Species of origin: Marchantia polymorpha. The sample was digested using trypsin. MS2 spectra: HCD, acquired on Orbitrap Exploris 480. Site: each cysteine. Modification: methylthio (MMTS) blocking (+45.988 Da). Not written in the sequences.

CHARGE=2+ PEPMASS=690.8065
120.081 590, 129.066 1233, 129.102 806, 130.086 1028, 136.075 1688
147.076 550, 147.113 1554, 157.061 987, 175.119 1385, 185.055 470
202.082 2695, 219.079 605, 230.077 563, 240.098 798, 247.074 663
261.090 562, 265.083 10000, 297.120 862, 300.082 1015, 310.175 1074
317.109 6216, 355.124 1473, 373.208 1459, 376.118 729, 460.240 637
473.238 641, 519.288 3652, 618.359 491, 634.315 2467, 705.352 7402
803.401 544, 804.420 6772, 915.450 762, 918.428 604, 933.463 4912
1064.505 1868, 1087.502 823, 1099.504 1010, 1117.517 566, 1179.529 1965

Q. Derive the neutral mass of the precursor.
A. First m/z − 1.00728, then × 2: 1379.598 Da.

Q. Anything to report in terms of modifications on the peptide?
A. No modifications to list.

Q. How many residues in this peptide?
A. A total of 13 residues.

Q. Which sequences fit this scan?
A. SNDMEVADSSGIR
Reliability: 99%

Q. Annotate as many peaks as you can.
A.
175.119	y1
185.055	b2-NH3
202.082	b2
219.079	int(DM-CO)
230.077	int(ND)
247.074	int(DM)
261.090	int(ME)
300.082	b3-NH3
317.109	b3
376.118	int(DME)
519.288	y5
634.315	y6
705.352	y7
804.420	y8
915.450	y9-H2O
933.463	y9
1064.505	y10
1179.529	y11

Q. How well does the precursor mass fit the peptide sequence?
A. The error is -0.2 ppm relative to the theoretical m/z of 690.8066.

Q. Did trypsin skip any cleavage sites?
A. Missed cleavages: none.

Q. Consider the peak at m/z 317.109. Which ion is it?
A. m/z 317.109: b3, the first 3 residues (SND), charge 1+.

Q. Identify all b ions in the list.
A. b2 and b3.